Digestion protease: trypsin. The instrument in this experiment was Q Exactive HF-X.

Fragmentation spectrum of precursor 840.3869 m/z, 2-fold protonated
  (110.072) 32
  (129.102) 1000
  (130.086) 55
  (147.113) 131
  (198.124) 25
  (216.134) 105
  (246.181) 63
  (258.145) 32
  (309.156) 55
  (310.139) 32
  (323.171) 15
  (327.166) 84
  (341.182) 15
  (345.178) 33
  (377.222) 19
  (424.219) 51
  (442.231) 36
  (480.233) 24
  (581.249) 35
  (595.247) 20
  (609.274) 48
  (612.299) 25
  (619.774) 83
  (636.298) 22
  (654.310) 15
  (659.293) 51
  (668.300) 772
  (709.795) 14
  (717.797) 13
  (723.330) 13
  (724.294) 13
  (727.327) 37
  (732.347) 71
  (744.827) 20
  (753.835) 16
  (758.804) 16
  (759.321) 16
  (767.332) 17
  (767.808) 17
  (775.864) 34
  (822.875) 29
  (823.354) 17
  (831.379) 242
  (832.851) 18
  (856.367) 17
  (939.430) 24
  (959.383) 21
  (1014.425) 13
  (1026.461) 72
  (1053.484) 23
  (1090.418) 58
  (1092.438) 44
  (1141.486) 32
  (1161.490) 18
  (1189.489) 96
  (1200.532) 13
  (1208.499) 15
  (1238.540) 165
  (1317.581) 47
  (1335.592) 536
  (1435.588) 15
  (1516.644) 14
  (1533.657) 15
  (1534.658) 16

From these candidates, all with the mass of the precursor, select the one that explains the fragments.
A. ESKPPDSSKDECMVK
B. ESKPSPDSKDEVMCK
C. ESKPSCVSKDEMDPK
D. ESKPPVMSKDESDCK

A (ESKPPDSSKDECMVK). Matching b and y ions: 22 for A, 16 for B, 11 for C and 12 for D.

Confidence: 0.99
Peaks accounted for:
129.102 → y1-H2O
668.300 → y12++
1335.592 → y12
831.379 → p-H2O++
1238.540 → y11
147.113 → y1
216.134 → int. SK
327.166 → b3-H2O
619.774 → y11++
1026.461 → y9
732.347 → y13++
246.181 → y2
130.086 → y1-NH3
659.293 → y12-H2O++
424.219 → b4-H2O
609.274 → y5
1317.581 → y12-H2O
442.231 → b4
775.864 → y14++
345.178 → b3
310.139 → int. PPD
1141.486 → y10
198.124 → int. SK-H2O
612.299 → int. PPDSSK
480.233 → y4
939.430 → y8
1053.484 → b10-H2O
636.298 → b6-H2O
377.222 → y3
767.332 → b14++
1534.658 → b14 isotope
654.310 → b6
1533.657 → b14
1516.644 → b14-NH3
723.330 → b7-H2O
717.797 → b13++
724.294 → y6
1200.532 → b11